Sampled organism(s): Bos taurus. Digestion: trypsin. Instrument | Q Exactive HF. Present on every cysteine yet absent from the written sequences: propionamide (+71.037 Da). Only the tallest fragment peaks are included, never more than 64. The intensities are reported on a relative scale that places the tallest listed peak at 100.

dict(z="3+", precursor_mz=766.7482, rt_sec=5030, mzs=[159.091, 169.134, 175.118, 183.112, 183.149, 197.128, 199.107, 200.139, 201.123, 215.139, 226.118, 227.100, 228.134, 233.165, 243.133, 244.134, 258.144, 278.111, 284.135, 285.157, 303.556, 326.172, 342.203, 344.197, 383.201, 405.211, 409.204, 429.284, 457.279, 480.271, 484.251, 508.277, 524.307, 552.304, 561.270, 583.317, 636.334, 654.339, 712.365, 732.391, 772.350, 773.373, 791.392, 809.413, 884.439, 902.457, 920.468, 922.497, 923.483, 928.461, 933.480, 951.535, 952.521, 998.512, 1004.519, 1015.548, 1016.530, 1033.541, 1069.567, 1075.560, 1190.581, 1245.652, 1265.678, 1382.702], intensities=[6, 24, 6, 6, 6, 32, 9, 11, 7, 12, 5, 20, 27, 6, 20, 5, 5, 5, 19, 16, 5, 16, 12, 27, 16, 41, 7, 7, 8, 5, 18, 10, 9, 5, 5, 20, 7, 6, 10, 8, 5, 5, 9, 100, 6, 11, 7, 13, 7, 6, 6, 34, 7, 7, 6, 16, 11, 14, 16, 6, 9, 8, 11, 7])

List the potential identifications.
LEVLNYTSIPVFLPEVTVGAH (firm, 99%)

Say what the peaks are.
y8 809.413 | y8^2 405.211 | internal-PV 197.128 | internal-PVF 344.197 | internal-LN 228.134 | internal-PV-CO 169.134 | y6 583.317 | internal-PE 227.100 | b2 243.133 | y3 284.135 | y5 484.251 | internal-PEV 326.172 | y10 1069.567 | y4 383.201 | b9-H2O 1015.548 | b9 1033.541 | y9 922.497 | b3 342.203 | a2 215.139 | internal-LN-CO 200.139 | y12 1265.678 | b9-NH3 1016.530 | b8-H2O 902.457 | y7 712.365 | y8-H2O 791.392 | internal-PE-CO 199.107 | internal-IPVF 457.279 | b6 732.391 | internal-SI 201.123 | b8 920.468 | internal-SI-H2O 183.112 | internal-NY 278.111 | b5-NH3 552.304 | internal-TVG 258.144

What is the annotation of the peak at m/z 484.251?
m/z 484.251 is labelled y5, which refers to the last 5 residues (TVGAH), charge 1+.